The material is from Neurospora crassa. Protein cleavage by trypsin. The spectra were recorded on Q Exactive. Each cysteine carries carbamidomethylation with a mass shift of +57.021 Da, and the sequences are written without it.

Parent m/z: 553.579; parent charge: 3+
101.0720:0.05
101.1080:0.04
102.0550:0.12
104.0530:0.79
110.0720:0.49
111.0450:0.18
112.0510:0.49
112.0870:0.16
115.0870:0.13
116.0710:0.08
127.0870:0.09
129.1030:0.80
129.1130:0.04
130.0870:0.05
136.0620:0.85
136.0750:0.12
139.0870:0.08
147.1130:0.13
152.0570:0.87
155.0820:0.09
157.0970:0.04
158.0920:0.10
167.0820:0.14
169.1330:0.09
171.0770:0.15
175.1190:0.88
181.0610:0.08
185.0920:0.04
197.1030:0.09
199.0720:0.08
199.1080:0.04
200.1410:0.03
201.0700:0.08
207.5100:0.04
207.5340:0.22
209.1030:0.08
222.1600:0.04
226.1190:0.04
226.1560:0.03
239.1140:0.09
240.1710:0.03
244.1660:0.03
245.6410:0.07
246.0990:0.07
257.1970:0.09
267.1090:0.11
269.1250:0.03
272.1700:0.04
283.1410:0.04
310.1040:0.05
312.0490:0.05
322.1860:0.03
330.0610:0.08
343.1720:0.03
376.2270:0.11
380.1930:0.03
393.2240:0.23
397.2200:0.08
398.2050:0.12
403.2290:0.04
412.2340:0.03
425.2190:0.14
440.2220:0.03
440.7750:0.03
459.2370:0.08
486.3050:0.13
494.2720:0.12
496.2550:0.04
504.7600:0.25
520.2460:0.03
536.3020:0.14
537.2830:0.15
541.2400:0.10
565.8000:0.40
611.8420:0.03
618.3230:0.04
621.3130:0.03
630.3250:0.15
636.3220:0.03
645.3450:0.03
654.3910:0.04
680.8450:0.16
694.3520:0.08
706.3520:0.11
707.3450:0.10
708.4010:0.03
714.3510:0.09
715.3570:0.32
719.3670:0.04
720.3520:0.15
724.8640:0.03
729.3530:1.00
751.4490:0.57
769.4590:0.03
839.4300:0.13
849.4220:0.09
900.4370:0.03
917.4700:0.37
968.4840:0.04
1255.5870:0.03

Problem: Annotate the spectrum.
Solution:
175.1190 → y1 +R
403.2290 → y3 +VE
618.3230 → y5 +SQ
719.3670 → y6 +T
917.4700 → y8 +PT
459.2370 → y8(2+)
537.2830 → y9(2+) +R
565.8000 → y10(2+) +G
630.3250 → y11(2+) +E
680.8450 → y12(2+) +T
158.0920 → y1-NH3
900.4370 → y8-NH3
621.3130 → y11-H2O(2+)
715.3570 → y13-H3PO4(2+)
201.0700 → b2-H3PO4
343.1720 → int EGR
440.2220 → int EGRP
101.0720 → imm(Q)
102.0550 → imm(E)
104.0530 → imm(M)
112.0870 → imm(R-NH3)
129.1130 → imm(R)

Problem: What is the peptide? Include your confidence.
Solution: MS(ph)TEGRPTTSQVER [99%]

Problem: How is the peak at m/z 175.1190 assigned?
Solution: Identity of m/z 175.1190: y1 - the last residue (R), charge 1+.